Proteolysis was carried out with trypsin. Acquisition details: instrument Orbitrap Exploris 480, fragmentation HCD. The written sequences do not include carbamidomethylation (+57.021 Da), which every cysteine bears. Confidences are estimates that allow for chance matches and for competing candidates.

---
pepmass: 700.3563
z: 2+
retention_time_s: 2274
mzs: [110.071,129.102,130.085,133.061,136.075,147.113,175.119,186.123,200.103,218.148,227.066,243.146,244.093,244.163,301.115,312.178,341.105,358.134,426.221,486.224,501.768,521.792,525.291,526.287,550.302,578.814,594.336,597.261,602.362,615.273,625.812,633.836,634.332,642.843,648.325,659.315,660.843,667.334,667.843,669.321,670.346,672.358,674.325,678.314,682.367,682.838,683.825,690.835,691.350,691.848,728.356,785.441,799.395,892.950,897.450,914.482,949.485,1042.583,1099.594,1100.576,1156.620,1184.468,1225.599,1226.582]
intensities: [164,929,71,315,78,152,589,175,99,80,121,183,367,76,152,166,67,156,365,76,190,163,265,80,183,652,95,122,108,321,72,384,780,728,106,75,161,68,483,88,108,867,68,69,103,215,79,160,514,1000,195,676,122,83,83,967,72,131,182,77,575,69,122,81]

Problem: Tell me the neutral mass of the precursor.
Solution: By the relation M = (m/z − 1.00728) × 2, M is 1398.698 Da.

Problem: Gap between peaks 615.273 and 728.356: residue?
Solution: Gap 113.083: leucine or isoleucine (L/I), residue mass 113.084.

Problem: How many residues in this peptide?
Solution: The peptide is 12 residues long.

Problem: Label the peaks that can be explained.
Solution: 110.071 (imm. H); 175.119 (y1); 186.123 (int. GK); 227.066 (b2-NH3); 243.146 (int. GGK); 244.093 (b2); 301.115 (b3); 312.178 (y2); 341.105 (b4-NH3); 358.134 (b4); 426.221 (y3); 521.792 (y8²⁺); 525.291 (y4); 550.302 (y9²⁺); 578.814 (y10²⁺); 597.261 (b6-H2O); 615.273 (b6); 633.836 (y11-H2O²⁺); 634.332 (y11-NH3²⁺); 642.843 (y11²⁺); 672.358 (y5); 691.350 (parent-H2O²⁺); 691.848 (parent-NH3²⁺); 728.356 (b7); 785.441 (y6); 897.450 (y7-NH3); 914.482 (y7); 1042.583 (y8); 1099.594 (y9); 1156.620 (y10); 1225.599 (b11)

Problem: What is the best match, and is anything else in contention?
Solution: DQGGKEIFVNHR - 0.99

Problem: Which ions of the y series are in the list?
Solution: y1, y2, y3, y4, y5, y6, y7, y8, y9, y10 and y11.

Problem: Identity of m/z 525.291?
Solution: The peak at m/z 525.291 is assigned to y4, which represents the last 4 residues (VNHR), charge 1+.

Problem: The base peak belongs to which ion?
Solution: The peak at m/z 691.848 is the ion parent-NH3²⁺, which here means the whole peptide after loss of ammonia.

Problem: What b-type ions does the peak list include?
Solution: b2, b3, b4, b6, b7 and b11.